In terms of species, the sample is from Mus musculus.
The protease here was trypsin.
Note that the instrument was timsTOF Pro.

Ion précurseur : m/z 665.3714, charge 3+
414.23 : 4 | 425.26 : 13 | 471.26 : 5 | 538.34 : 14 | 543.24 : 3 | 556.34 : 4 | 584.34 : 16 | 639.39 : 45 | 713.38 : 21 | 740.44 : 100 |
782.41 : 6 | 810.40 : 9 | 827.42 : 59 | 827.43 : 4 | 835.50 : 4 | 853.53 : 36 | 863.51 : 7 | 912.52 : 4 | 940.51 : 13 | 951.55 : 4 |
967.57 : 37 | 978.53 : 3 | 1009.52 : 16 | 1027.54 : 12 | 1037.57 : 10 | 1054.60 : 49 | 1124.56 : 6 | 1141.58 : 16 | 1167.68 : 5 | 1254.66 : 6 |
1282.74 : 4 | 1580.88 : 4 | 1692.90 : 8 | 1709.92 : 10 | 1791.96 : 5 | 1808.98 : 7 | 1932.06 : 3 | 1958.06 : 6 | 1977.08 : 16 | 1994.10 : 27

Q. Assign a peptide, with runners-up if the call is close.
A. [Carbamidomethyl]-KVEGLENLSNLTTLHLR, probability 85%

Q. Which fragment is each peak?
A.
  425.26 y3
  538.34 y4
  639.39 y5
  740.44 y6
  853.53 y7
  967.57 y8
  1054.60 y9
  1167.68 y10
  1580.88 y14
  1709.92 y15
  1808.98 y16
  414.23 b3
  471.26 b4
  584.34 b5
  713.38 b6
  827.43 b7
  940.51 b8
  1027.54 b9
  1141.58 b10
  1254.66 b11
  1037.57 y9-NH3
  1791.96 y16-NH3
  810.40 b7-NH3
  1009.52 b9-H2O
  1124.56 b10-NH3
  556.34 a5
  912.52 a8
  1994.10 prec

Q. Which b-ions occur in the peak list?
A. b3, b4, b5, b6, b7, b8, b9, b10 and b11.

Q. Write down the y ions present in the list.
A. y3, y4, y5, y6, y7, y8, y9, y10, y14, y15 and y16.

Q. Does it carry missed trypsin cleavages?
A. 1, after K1.